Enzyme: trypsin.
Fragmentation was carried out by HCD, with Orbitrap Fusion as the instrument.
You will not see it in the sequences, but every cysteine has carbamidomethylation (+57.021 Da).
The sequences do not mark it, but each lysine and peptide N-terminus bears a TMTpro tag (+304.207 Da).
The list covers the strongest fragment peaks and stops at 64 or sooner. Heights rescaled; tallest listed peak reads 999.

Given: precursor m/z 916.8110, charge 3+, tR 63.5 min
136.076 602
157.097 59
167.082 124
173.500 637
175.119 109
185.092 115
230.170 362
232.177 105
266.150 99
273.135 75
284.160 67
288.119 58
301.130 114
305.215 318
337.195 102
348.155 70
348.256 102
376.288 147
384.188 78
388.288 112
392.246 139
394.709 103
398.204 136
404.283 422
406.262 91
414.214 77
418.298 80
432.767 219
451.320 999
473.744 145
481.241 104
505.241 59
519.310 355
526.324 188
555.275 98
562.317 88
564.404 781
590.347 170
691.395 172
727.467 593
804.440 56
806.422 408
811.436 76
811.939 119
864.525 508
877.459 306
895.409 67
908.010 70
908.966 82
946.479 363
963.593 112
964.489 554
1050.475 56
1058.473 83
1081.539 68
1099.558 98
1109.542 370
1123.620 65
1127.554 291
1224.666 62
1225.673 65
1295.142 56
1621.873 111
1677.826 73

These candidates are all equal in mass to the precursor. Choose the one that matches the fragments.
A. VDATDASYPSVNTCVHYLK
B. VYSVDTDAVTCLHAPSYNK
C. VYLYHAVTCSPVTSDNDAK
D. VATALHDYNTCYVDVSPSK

Answer: A
Count of matched b and y ions: 19 for A, 2 for B, 2 for C and 2 for D.

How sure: firm, 99%
Labelled peaks: y(1)+ (451.320), y(2)+ (564.404), y(3)+ (727.467), y(4)+ (864.525), y(4)++ (432.767), y(5)+ (963.593), y(6)+ (1123.620), y(6)++ (562.317), y(7)+ (1224.666), y(11)+ (1621.873), y(11)++ (811.436), b(1)+ (404.283), b(2)+ (519.310), b(3)+ (590.347), b(4)+ (691.395), b(5)+ (806.422), b(6)+ (877.459), b(7)+ (964.489), b(8)+ (1127.554), b(7)-H2O+ (946.479), b(8)-H2O+ (1109.542), a(1)+ (376.288), a(8)+ (1099.558), int PS-CO (157.097), int PS-H2O (167.082), int PS (185.092), int PSV-H2O (266.150), int HY-CO (273.135), int PSV (284.160), int DAT (288.119), int HY (301.130), int SYP (348.155), int PSVN (398.204), int HYL (414.214), imm. Y (136.076), tag ion (305.215), y(11)++ isotope (811.939), y(7)+ isotope (1225.673)